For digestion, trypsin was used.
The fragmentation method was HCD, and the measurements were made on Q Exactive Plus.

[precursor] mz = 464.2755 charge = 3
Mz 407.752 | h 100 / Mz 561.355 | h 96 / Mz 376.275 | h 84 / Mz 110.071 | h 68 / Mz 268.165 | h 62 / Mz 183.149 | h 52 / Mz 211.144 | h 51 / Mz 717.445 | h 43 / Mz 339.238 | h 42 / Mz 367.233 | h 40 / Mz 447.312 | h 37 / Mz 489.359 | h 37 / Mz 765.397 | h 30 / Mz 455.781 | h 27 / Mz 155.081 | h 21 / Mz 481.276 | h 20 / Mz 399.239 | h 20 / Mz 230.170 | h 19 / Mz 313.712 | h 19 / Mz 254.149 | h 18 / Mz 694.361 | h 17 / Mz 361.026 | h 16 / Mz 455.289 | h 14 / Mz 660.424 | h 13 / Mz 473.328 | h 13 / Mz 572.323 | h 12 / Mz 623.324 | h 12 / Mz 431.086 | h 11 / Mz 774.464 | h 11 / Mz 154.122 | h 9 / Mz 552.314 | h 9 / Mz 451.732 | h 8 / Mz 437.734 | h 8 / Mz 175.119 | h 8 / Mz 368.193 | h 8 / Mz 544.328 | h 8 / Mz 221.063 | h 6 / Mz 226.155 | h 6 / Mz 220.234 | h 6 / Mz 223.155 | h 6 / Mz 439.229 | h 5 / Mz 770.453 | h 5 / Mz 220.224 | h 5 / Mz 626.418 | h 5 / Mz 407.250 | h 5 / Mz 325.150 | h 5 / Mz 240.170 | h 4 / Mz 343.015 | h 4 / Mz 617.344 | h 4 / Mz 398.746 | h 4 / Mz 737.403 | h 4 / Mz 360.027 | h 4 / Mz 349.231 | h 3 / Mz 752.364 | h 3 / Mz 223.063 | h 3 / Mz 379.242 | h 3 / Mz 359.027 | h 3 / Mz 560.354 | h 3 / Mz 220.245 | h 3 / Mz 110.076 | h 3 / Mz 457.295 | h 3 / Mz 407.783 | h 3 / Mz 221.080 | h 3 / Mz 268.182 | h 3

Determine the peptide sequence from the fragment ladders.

Precursor at m/z 464.2755 and 3+, hence neutral mass 1389.805 Da.

From a start of water plus a proton (19.018), the y ions read from the C-terminal end:
y1 376.275: +357.257 = K(+229.16)
y2 489.359: +113.084 = L/I
y3 626.418: +137.059 = H
The last y ion falls 764.39 short of MH+, which corresponds to a gap that this step does not resolve

b series from the N-terminal end, starting value H+ (1.007):
b(n) 623.324: +622.317 = a gap that this step does not resolve
b(n) 694.361: +71.037 = A
b(n) 765.397: +71.036 = A
Gap from the last b ion to MH+ - H2O: 607.40 = a gap that this step does not resolve

These steps get as far as (622.317 Da)AAHLK[TMT6plex], leaving the gaps open. Read L as L or I.

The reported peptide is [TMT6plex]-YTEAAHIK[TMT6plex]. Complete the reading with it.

622.317 Da is [TMT6plex]-YTE, whose residues add up to 622.317.
The peptide's calculated mass is 1389.802 Da.

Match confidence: 0.99
Peak identities: imm H at 110.071, cleaved tag at 230.170, y(3) 2+ at 313.712, y(4) 2+ at 349.231, y(1) at 376.275, b(6) 2+ at 451.732, y(2) at 489.359, b(3) at 623.324, y(3) at 626.418, b(4) at 694.361, a(5) at 737.403, b(5) at 765.397